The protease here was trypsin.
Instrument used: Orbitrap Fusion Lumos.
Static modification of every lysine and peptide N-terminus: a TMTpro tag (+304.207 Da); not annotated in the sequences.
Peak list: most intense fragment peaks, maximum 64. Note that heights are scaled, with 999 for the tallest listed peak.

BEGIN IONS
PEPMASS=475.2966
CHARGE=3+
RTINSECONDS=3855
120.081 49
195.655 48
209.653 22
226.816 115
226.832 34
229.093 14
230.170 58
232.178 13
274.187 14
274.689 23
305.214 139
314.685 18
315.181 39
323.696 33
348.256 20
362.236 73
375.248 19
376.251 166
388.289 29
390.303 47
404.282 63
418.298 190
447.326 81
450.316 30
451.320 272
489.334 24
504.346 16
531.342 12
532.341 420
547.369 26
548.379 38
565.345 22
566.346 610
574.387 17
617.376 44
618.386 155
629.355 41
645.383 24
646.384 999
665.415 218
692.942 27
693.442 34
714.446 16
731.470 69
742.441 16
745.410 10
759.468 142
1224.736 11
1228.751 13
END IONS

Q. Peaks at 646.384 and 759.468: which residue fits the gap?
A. Spacing 113.084 -> leucine or isoleucine (L/I), residue mass 113.084.

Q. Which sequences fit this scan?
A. LNNLVDK
Assignment confidence: 99%

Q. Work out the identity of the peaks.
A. [(451.320, "y1"), (566.346, "y2"), (665.415, "y3"), (418.298, "b1"), (532.341, "b2"), (646.384, "b3"), (759.468, "b4"), (629.355, "b3-NH3"), (742.441, "b4-NH3"), (390.303, "a1"), (504.346, "a2"), (618.386, "a3"), (731.470, "a4"), (229.093, "internal NN"), (305.214, "whole tag")]